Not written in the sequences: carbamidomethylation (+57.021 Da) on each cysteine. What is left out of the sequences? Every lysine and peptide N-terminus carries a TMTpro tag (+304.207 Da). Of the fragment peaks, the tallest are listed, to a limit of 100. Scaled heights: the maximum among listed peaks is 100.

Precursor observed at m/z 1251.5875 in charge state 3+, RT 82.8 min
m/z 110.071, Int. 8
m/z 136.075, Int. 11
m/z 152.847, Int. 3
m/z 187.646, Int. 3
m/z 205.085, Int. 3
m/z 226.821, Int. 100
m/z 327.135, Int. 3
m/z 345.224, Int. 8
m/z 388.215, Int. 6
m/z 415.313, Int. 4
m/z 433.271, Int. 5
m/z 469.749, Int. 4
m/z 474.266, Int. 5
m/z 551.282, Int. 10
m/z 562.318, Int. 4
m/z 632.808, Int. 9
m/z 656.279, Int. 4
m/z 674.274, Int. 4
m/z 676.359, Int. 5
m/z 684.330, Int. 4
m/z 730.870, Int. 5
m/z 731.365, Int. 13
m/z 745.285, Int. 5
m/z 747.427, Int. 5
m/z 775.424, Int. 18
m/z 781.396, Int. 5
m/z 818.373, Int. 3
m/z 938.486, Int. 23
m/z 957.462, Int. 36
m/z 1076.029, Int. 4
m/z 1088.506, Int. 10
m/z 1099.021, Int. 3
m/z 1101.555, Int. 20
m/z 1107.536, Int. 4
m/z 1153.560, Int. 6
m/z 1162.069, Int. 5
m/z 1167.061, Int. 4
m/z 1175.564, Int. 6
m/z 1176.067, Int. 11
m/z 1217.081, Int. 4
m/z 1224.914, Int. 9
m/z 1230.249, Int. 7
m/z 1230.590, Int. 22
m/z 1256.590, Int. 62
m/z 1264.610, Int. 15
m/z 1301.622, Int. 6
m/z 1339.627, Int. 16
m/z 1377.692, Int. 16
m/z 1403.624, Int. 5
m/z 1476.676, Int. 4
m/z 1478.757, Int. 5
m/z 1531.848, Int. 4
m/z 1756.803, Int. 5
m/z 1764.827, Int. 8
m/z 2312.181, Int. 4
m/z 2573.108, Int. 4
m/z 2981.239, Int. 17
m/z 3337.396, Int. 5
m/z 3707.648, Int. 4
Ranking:
#1 QENVYYYITTLNENYHM[Oxidation]PAMPEGAEEGIR (confidence 99%)
Chemical formula: C159[13C]7H247N39[15N]2O54S2
Calculated monoisotopic mass: 3751.7459 Da
Mass error: -1.4 ppm
Bond coverage: 16 of 28
Precursor neutral mass: 3751.741 Da
Assignments: {"H immonium": 110.071, "Y immonium": 136.075, "internal YY": 327.135, "y3": 345.224, "b1": 433.271, "y4": 474.266, "b2": 562.318, "b3": 676.359, "y7": 731.365, "a4": 747.427, "b4": 775.424, "b5": 938.486, "y9": 957.462, "y10": 1088.506, "b6": 1101.555, "b16-NH3++": 1167.061, "b16++": 1175.564, "b16++ M+1": 1176.067, "p-CH4SO+++": 1230.249, "p-CH4SO+++ M+1": 1230.590, "y12": 1256.590, "b7": 1264.610, "y13-CH4SO": 1339.627, "b8": 1377.692, "y13": 1403.624, "y14-CH4SO": 1476.676, "b9": 1478.757}

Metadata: The protease used was trypsin. These spectra were measured on Orbitrap Fusion Lumos.